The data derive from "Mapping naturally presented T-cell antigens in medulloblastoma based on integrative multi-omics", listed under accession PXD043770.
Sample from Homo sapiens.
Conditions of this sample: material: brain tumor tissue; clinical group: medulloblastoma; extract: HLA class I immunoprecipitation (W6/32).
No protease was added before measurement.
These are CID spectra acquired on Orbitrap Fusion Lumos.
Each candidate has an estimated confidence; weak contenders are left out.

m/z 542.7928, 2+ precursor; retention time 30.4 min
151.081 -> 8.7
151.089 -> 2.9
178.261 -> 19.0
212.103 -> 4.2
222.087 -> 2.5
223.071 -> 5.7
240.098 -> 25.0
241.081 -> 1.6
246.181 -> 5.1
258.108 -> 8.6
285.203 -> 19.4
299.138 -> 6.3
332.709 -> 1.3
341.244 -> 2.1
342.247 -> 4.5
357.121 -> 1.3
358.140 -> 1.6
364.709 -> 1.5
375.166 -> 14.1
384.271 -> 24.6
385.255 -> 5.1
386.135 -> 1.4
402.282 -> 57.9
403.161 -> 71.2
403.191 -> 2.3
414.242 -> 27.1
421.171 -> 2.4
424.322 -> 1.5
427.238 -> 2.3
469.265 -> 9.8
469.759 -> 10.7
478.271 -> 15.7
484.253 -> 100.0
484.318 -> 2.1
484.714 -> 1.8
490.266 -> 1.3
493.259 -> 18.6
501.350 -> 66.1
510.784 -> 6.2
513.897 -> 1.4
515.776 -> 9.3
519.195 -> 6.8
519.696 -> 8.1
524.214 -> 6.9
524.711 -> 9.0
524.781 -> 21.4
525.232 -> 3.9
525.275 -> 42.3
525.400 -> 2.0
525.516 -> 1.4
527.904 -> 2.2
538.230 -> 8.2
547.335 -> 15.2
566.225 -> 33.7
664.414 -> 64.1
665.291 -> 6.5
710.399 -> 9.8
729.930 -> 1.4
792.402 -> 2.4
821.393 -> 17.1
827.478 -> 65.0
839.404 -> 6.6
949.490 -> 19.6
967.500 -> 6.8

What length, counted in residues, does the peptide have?
Length: 8 residues.

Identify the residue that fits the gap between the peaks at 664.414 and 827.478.
The residue mass of tyrosine (Y) is 163.063, which matches the gap of 163.064.

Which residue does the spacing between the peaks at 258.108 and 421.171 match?
The difference is 163.063, which corresponds to tyrosine (Y), residue mass 163.063.

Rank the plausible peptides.
EQYYVRKV
Reliability: 0.99

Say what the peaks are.
246.18 is y2 | 402.28 is y3 | 501.35 is y4 | 664.41 is y5 | 332.71 is y5++ | 827.48 is y6 | 414.24 is y6++ | 478.27 is y7++ | 258.11 is b2 | 421.17 is b3 | 839.40 is b6 | 967.50 is b7 | 484.25 is b7++ | 384.27 is y3-H2O | 385.26 is y3-NH3 | 469.76 is y7-NH3++ | 240.10 is b2-H2O | 241.08 is b2-NH3 | 403.16 is b3-H2O | 566.23 is b4-H2O | 665.29 is b5-H2O | 821.39 is b6-H2O | 949.49 is b7-H2O | 285.20 is RK internal | 547.34 is YVRK internal